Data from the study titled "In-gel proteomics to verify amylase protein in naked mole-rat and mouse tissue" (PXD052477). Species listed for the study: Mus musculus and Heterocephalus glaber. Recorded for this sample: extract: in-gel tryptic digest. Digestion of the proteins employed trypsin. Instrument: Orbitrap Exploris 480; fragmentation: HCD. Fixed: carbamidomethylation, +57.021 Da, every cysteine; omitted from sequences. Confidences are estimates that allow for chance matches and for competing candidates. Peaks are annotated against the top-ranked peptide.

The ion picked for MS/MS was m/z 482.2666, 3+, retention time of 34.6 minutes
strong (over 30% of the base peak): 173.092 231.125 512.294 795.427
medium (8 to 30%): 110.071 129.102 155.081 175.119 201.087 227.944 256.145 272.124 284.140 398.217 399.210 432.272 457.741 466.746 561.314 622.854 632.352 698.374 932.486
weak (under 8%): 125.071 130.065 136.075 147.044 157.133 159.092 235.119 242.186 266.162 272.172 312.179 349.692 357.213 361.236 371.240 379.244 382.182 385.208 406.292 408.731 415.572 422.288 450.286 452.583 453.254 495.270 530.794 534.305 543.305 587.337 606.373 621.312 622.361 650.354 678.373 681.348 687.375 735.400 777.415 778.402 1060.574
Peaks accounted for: {"110.071": "H immonium", "159.092": "W immonium", "173.092": "a2", "175.119": "y1", "201.087": "b2", "235.119": "internal HP", "242.186": "internal LK", "256.145": "internal PW-CO", "266.162": "internal KH", "272.124": "b3", "284.140": "internal PW", "312.179": "y2", "349.692": "y5++", "357.213": "a4", "379.244": "internal LKH", "382.182": "y3-NH3", "385.208": "b4", "398.217": "y6++", "399.210": "y3", "415.572": "y10+++", "450.286": "internal ALKH", "457.741": "y7-H2O++", "466.746": "y7++", "495.270": "y4-NH3", "512.294": "y4", "530.794": "y8++", "587.337": "y9++", "621.312": "internal PWISH", "622.854": "y10++", "632.352": "b6-H2O", "678.373": "y11-H2O++", "681.348": "y5-NH3", "687.375": "y11++", "698.374": "y5", "777.415": "y6-H2O", "778.402": "y6-NH3", "795.427": "y6", "932.486": "y7", "1060.574": "y8"}
Potential peptides:
1) AEALKHPWISHR (0.99)
Formula: C66H101N21O16; Calculated mass: 1443.7735 Da; Share of listed intensity explained: 75%; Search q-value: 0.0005; Neutral mass: 1443.778 Da; Stretches of unproven order: none